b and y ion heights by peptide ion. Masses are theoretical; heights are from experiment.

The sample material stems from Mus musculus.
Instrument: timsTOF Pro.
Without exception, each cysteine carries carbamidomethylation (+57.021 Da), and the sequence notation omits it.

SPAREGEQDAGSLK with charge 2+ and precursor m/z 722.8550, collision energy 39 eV
347.229: 53 [y3]
404.250: 80 [y4]
412.230: 40 [b4]
475.287: 66 [y5]
541.273: 100 [b5]
590.314: 8 [y6]
598.294: 7 [b6]
718.373: 29 [y7]
727.337: 31 [b7]
855.396: 41 [b8]
904.437: 16 [y9]
970.422: 90 [b9]
1041.460: 48 [b10]
1098.481: 16 [b11]

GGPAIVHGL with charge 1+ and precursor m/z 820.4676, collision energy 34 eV
326.182: 9 [y3]
396.224: 49 [b5]
425.251: 44 [y4]
495.293: 36 [b6]
538.335: 47 [y5]
632.352: 100 [b7]
689.373: 49 [b8]
706.425: 9 [y7]
763.446: 9 [y8]

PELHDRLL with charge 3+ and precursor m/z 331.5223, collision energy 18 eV
327.190: 76 [y5++]
340.187: 18 [b3]
374.690: 44 [b6++]
383.732: 100 [y6++]
401.287: 55 [y3]
431.233: 36 [b7++]
448.253: 54 [y7++]
477.246: 66 [b4]
516.314: 88 [y4]
592.273: 24 [b5]
653.373: 86 [y5]
748.374: 11 [b6]
766.457: 15 [y6]

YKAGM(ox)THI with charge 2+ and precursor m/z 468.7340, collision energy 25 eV
363.203: 17 [b3]
370.208: 27 [y3]
517.244: 7 [y4]
567.260: 15 [b5]
574.265: 29 [y5]
645.302: 100 [y6]
668.307: 13 [b6]
773.397: 20 [y7]
805.366: 12 [b7]

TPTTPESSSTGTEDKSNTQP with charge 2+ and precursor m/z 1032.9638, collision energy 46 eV
300.155: 55 [b3]
401.203: 98 [b4]
627.298: 100 [b6]
789.374: 11 [y7]
801.362: 39 [b8]
888.395: 48 [b9]
918.416: 28 [y8]
989.442: 52 [b10]
1046.464: 10 [b11]
1076.485: 44 [y10]

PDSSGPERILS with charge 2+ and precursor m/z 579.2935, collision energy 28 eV
300.119: 55 [b3]
387.151: 100 [b4]
444.173: 30 [b5]
488.319: 28 [y4]
617.362: 36 [y5]
670.268: 59 [b7]
714.414: 79 [y6]
771.436: 73 [y7]
826.369: 67 [b8]
858.468: 80 [y8]
939.453: 65 [b9]
945.500: 64 [y9]
1052.537: 7 [b10]
1060.527: 36 [y10]

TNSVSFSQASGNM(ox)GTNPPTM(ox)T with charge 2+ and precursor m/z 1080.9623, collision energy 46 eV
402.198: 39 [b4]
465.201: 35 [y4]
489.230: 47 [b5]
562.254: 100 [y5]
636.299: 42 [b6]
676.297: 26 [y6]
723.331: 18 [b7]
851.389: 7 [b8]
922.427: 8 [b9]
981.402: 27 [y9]